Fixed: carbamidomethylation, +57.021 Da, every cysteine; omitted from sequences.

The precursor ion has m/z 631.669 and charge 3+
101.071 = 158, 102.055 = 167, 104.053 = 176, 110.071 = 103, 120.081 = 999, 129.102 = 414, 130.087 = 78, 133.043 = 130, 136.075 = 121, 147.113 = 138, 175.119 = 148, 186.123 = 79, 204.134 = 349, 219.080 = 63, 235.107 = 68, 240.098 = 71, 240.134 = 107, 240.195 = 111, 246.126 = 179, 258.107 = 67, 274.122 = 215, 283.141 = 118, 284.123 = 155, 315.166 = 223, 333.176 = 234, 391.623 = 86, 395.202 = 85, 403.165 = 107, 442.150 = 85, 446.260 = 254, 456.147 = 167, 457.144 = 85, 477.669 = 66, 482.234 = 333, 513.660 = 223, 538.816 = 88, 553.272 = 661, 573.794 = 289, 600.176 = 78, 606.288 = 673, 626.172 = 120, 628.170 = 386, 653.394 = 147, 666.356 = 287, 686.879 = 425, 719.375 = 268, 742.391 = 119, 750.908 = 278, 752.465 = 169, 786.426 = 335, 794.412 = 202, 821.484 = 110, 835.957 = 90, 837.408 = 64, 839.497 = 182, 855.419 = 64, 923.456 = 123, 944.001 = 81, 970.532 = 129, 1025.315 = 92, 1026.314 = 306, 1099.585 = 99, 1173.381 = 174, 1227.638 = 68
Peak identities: 101.071: Q immonium, 102.055: E immonium, 104.053: M immonium, 136.075: Y immonium, 175.119: y1, 186.123: b2, 395.202: y3, 482.234: y4, 553.272: y5, 653.394: b7, 666.356: y6, 752.465: b8, 794.412: y7, 821.484: b9-H2O, 839.497: b9, 923.456: y8, 970.532: b10, 1099.585: b11, 1227.638: b12
Sequence: KGPGSLLVSMEQLASYGR (0.99)
Chemical formula: C82H137N23O26S | Monoisotopic mass: 1891.9826 Da | Explained intensity: 28% | Backbone bonds with an ion: 11 of 17 | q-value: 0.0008 | From protein: Sodium channel protein type 8 subunit alpha (Scn8a, Q9WTU3) | Observed mass: 1891.985 Da | Residues whose order the peaks leave open: K1-G2, P3-L7, Y16-G17

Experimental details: The study covers Mus musculus and Rattus norvegicus. Conditions of this sample: material: brain membrane fraction; treatment: none (input membranes); method: Q Exactive HF-X, HCD top25. For digestion, trypsin was used. Fragmented using HCD.